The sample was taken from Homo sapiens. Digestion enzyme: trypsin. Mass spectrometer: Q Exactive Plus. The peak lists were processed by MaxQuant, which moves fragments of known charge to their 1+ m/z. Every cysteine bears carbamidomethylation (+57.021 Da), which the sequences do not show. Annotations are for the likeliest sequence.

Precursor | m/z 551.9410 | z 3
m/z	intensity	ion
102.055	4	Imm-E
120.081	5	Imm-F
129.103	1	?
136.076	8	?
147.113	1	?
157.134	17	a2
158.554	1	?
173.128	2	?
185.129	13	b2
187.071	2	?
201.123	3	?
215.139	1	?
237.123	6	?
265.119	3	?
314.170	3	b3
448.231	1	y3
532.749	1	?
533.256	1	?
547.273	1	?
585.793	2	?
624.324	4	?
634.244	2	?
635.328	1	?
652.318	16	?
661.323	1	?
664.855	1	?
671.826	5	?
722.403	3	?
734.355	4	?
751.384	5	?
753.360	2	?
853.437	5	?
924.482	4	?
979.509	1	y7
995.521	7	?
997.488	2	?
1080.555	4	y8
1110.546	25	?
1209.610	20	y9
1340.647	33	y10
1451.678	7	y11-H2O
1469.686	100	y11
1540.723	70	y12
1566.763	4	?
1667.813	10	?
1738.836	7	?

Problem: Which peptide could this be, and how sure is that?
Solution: LAEMETFRDILCR
Match confidence: confident, 99%

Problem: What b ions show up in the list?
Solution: b2 and b3.

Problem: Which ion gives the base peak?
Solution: Peak m/z 1469.686 -> y11: the last 11 residues (EMETFRDILCR), charge 1+.

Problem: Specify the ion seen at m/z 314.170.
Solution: m/z 314.170 = b3; the first 3 residues (LAE), charge 1+.